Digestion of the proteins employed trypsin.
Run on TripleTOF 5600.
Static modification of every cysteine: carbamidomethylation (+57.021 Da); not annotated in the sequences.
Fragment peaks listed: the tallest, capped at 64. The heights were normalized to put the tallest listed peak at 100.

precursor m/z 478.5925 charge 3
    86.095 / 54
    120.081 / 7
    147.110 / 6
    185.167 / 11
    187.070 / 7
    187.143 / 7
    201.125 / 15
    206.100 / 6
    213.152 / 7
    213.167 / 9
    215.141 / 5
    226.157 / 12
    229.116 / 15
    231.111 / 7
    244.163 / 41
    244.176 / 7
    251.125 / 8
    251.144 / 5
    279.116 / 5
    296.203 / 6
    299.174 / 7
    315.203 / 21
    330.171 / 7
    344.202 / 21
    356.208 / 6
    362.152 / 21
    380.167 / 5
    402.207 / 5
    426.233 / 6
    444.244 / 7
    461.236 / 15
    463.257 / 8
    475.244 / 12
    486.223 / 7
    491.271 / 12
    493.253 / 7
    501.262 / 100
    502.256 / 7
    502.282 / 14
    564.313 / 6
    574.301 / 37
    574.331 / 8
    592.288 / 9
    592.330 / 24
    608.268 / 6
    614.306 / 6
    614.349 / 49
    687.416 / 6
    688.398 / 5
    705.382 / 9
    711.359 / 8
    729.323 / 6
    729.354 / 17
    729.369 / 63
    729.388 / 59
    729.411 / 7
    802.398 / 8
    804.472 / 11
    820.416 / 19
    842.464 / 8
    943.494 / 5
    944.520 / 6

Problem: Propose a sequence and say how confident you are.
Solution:
#1 IVMFTIDIGEAPK [99%]

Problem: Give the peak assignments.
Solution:
m/z 86.095: imm(L/I)
m/z 120.081: imm(F)
m/z 147.110: y1
m/z 185.167: a2
m/z 187.070: GE internal
m/z 229.116: ID internal
m/z 244.163: y2
m/z 279.116: MF internal
m/z 315.203: y3
m/z 344.202: b3
m/z 426.233: y4-H2O
m/z 444.244: y4
m/z 463.257: y9-H2O++
m/z 491.271: b4
m/z 501.262: y5
m/z 574.301: b5-H2O
m/z 614.349: y6
m/z 711.359: y7-H2O
m/z 729.369: y7
m/z 802.398: b7-H2O
m/z 820.416: b7
m/z 842.464: y8
m/z 943.494: y9